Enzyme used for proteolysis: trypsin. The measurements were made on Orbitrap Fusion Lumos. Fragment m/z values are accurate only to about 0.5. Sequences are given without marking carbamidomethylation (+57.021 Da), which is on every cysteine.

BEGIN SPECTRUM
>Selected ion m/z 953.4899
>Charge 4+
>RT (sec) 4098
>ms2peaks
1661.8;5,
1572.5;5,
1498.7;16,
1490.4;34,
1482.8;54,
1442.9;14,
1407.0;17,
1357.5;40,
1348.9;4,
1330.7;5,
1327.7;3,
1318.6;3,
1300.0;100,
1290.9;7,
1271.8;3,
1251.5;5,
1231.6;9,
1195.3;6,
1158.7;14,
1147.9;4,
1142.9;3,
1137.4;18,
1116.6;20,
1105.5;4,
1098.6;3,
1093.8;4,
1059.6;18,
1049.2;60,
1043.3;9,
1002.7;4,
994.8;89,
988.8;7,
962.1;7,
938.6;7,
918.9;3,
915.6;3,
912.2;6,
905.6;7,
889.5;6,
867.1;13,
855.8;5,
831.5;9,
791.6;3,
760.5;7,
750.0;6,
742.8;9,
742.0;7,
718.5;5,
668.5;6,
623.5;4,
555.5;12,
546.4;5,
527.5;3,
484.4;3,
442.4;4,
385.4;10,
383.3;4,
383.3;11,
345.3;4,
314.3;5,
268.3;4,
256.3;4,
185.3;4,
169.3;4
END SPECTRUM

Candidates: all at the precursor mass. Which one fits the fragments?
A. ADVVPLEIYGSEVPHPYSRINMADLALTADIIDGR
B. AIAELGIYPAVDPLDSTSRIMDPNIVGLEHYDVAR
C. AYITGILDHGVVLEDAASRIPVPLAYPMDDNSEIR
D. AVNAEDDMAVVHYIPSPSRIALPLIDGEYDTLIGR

Answer: B
Count the b and y ions that match: 6 for A, 32 for B, 6 for C and 7 for D.

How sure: 99%
Ions assigned:
y3 +VAR 345.3
y5 +YD 623.5
y6 +H 760.5
y7 +E 889.5
y8 +L 1002.7
y9 +G 1059.6
y10 +V 1158.7
y11 +I 1271.8
y13 +PN 1482.8
y13++ 742.0
y18++ 1043.3
y19++ +T 1093.8
y20++ +S 1137.4
y22++ +LD 1251.5
y23++ +P 1300.0
y23+++ 867.1
y24++ +D 1357.5
y25++ +V 1407.0
y26+++ +A 962.1
y27++ +P 1490.4
y28++ +Y 1572.5
y30+++ +GI 1105.5
b2 +AI 185.3
b3 +A 256.3
b4 +E 385.4
b6 +LG 555.5
b7 +I 668.5
b8 +Y 831.5
y4-H2O 442.4
y23-H2O++ 1290.9